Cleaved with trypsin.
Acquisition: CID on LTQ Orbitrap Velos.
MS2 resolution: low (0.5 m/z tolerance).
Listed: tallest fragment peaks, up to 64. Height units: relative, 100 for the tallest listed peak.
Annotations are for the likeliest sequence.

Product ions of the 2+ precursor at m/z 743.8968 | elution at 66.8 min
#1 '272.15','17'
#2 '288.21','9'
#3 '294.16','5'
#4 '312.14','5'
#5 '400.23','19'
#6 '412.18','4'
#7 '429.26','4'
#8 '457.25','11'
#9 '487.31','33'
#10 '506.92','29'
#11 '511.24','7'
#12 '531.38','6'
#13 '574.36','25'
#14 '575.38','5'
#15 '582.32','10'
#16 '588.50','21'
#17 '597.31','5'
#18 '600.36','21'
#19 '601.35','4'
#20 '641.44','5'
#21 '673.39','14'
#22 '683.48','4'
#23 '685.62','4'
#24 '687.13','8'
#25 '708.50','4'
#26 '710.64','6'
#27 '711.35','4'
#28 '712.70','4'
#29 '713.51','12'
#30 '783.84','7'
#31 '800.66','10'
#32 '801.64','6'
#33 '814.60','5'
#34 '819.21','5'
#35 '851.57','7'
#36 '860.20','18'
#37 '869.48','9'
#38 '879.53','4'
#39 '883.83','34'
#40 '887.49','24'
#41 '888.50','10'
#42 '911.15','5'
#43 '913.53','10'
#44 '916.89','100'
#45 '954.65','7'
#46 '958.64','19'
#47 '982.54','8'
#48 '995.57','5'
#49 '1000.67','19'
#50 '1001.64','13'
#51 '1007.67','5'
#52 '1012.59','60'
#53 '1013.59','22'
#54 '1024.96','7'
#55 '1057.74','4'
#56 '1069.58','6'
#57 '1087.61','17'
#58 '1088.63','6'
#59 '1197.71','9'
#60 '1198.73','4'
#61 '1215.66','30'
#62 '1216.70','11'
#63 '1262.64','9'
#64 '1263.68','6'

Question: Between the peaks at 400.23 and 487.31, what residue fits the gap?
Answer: A gap of 87.08 fits serine (S), residue mass 87.03.

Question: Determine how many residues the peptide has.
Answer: 15 residues.

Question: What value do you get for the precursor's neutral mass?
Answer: 1485.779 Da, where the mass equals 2 times (m/z − 1.00728).

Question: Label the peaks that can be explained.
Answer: 487.31 y4, 1215.66 b13, 887.49 y8 or b10, 600.36 y5 or b7, 400.23 y3, 1000.67 b11, 958.64 y9, 272.15 y2, 1087.61 b12, 1001.64 b11 isotope, 713.51 y6, 1216.70 b13 isotope, 582.32 b7-H2O, 800.66 y7, 288.21 b3, 869.48 b10-H2O or y8-H2O, 1197.71 b13-H2O, 982.54 b11-H2O, 511.24 b6-H2O, 801.64 y7 isotope, 1088.63 b12 isotope, 1069.58 b12-H2O, 1057.74 y10, 412.18 b5-H2O

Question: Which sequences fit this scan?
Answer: GTEAAVASSLLSQPR
Confidence: 0.99

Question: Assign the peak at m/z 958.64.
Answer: The annotation at m/z 958.64 is y9, which stands for the last 9 residues (ASSLLSQPR), charge 1+.

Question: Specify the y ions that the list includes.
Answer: y2, y3, y4, y6, y7, y9 and y10.

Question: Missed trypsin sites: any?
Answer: No missed cleavages.

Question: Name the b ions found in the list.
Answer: b3, b11, b12 and b13.